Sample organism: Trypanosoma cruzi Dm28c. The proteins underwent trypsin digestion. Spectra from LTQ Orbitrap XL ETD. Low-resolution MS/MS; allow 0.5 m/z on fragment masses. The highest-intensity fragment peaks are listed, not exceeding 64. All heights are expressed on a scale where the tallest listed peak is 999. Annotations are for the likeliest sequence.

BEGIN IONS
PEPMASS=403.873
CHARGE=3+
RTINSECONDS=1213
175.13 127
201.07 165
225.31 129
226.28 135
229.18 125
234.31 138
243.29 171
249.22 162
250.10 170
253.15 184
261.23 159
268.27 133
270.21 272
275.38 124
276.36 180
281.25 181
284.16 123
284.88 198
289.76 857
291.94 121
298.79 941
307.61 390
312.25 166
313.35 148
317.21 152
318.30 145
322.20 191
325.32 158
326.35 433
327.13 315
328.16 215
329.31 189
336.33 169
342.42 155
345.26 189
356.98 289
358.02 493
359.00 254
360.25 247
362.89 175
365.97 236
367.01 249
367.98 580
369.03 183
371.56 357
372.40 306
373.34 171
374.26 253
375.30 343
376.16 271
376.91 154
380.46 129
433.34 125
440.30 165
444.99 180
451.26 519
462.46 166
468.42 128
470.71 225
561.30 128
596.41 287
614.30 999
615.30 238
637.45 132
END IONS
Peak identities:
m/z 614.30: y4
m/z 298.79: b5++
m/z 451.26: y3
m/z 307.61: y4++
m/z 596.41: b5
m/z 270.21: b2
m/z 615.30: y4 isotope
m/z 470.71: y7++
m/z 322.20: y2
m/z 253.15: b2-NH3
m/z 444.99: b7++
m/z 380.46: b6++
m/z 468.42: b4
m/z 175.13: y1
Ranking: {"LRPTQYEM(ox)R": 0.99}
Calculated mass: 1208.5972 Da | Cleavages seen: 6 of 8 | Source protein: Putative 2-aminoethylphosphonate:pyruvateaminotransferase-likeprotein,putative (TCDM_03985, V5BMH1) | Taxon: Trypanosoma cruzi | Measured neutral mass: 1208.597 Da | Residues whose order the peaks leave open: L1-R2, P3-T4